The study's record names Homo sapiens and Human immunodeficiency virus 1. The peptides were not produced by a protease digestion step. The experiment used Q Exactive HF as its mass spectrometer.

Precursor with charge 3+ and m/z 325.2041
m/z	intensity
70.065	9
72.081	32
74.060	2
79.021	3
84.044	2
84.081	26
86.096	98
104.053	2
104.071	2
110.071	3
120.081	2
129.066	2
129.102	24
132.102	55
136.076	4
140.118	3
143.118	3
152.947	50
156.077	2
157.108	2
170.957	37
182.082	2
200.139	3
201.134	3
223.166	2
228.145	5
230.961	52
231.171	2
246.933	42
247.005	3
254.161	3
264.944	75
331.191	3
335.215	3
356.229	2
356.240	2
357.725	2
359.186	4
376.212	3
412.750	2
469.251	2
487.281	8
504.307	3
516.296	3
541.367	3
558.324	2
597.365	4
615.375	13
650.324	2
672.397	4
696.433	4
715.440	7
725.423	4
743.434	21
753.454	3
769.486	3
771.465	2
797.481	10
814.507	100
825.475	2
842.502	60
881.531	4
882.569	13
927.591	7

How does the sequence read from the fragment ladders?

Precursor: m/z 325.2041; charge: 3+; neutral mass: 972.590 Da.

Starting from a proton (1.007), the b series reads from the N-terminus:
b2 228.145: +227.138 = a gap that fits A + R, or L/I + N, or Q + V (order open)
b3 359.186: +131.041 = M
b4 487.281: +128.095 = K
b5 615.375: +128.094 = K
b6 672.397: +57.022 = G
b7 743.434: +71.037 = A
b8 842.502: +99.068 = V
From the last b ion to the whole peptide (MH+, less water): 113.09 = L/I

What the steps support is [227.138 Da]MKKGAVL; they leave the rest open. Any L could be I.

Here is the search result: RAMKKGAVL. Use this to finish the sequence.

Gap 227.138 -> RA (227.138)
The whole peptide comes to 972.590 Da, against 972.590 measured.

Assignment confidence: firm
Interpreted peaks: 72.081 imm(V), 84.081 imm(K-NH3), 86.096 imm(L/I), 104.053 imm(M), 132.102 y1, 228.145 b2, 231.171 y2, 331.191 a3, 356.229 int(KGAV), 359.186 b3, 412.750 b8-H2O++, 487.281 b4, 597.365 b5-H2O, 615.375 b5, 672.397 b6, 715.440 a7, 725.423 b7-H2O, 743.434 b7, 814.507 a8, 825.475 b8-NH3, 842.502 b8